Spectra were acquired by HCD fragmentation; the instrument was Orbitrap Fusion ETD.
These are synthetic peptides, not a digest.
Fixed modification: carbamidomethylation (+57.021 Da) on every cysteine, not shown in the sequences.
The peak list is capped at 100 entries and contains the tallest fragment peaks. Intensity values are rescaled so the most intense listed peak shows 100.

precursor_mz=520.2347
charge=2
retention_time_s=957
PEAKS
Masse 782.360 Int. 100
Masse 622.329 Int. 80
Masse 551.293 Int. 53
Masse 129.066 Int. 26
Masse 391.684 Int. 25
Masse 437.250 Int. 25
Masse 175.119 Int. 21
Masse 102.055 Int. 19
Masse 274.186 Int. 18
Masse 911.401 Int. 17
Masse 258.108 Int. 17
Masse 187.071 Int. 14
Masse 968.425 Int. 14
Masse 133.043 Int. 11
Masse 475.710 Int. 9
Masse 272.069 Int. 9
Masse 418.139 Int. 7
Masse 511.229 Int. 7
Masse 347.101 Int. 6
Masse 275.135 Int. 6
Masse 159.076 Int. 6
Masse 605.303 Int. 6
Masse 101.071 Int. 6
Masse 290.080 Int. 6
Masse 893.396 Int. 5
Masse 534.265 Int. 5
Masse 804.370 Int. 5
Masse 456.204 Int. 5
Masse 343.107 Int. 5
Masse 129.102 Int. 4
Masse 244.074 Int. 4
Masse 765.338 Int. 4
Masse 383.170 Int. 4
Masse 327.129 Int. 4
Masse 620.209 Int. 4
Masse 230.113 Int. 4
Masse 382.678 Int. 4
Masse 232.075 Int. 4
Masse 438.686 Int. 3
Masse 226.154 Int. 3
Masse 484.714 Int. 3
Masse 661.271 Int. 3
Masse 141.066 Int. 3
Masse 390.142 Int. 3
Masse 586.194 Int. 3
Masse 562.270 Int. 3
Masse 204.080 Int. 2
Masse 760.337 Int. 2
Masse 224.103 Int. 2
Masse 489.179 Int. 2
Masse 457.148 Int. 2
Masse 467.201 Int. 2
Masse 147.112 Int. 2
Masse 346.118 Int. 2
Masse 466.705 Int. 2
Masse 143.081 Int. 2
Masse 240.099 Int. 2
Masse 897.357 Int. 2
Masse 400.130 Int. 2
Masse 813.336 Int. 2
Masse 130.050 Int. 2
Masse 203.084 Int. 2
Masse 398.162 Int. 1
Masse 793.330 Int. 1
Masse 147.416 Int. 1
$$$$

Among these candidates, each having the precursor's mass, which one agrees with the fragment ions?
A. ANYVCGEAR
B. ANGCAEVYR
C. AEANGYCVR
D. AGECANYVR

D, peptide AGECANYVR. Matched b and y ion counts: 3 for A, 4 for B, 4 for C and 15 for D.

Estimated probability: 0.99
Identified fragments: 101.071 -> a2, 102.055 -> imm E, 129.066 -> b2, 133.043 -> imm C(cam), 159.076 -> int(GE-CO), 175.119 -> y1, 187.071 -> int(GE), 204.080 -> int(CA-CO), 230.113 -> a3, 232.075 -> int(CA), 240.099 -> b3-H2O, 258.108 -> b3, 272.069 -> int(EC-H2O), 274.186 -> y2, 290.080 -> int(EC), 346.118 -> int(CAN), 347.101 -> int(GEC), 383.170 -> y6-NH3++, 390.142 -> a4, 391.684 -> y6++, 400.130 -> b4-H2O, 418.139 -> b4, 437.250 -> y3, 456.204 -> y7++, 475.710 -> y8-H2O++, 484.714 -> y8++, 489.179 -> b5, 511.229 -> precursor-H2O++, 534.265 -> y4-NH3, 551.293 -> y4, 586.194 -> b6-NH3, 605.303 -> y5-NH3, 622.329 -> y5, 765.338 -> y6-NH3, 782.360 -> y6, 893.396 -> y7-H2O, 911.401 -> y7, 968.425 -> y8